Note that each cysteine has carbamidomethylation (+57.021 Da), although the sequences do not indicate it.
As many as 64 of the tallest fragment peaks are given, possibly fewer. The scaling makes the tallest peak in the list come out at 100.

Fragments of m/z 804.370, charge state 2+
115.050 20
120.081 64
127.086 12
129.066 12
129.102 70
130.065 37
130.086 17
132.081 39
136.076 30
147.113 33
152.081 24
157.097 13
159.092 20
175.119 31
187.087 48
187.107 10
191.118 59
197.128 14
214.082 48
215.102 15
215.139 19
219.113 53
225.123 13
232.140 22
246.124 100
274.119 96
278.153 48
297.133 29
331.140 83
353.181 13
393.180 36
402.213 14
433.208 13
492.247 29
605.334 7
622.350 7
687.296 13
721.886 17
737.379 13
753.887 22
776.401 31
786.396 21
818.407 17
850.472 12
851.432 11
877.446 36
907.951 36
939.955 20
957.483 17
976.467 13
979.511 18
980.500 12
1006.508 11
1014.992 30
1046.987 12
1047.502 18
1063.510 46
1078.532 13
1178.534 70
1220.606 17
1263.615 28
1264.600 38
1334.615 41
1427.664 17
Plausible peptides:
* SWGVDGETGNIVDMK - high
Explained intensity: 41% | Measured neutral mass: 1606.725 Da
Interpreted peaks:
ion	m/z
y1-H2O+	129.102
y1-NH3+	130.086
y1+	147.113
imm W	159.092
a2+	246.124
b2+	274.119
y2+	278.153
b3+	331.140
y3+	393.180
y4+	492.247
y5+	605.334
y7+	776.401
y8+	877.446
y10+	1063.510
y11+	1178.534
y13+	1334.615

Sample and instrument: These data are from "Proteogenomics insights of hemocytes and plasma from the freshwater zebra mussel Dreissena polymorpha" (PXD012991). Sample organism: Dreissena polymorpha. Digestion was done with trypsin. What were the spectra measured on? Q Exactive.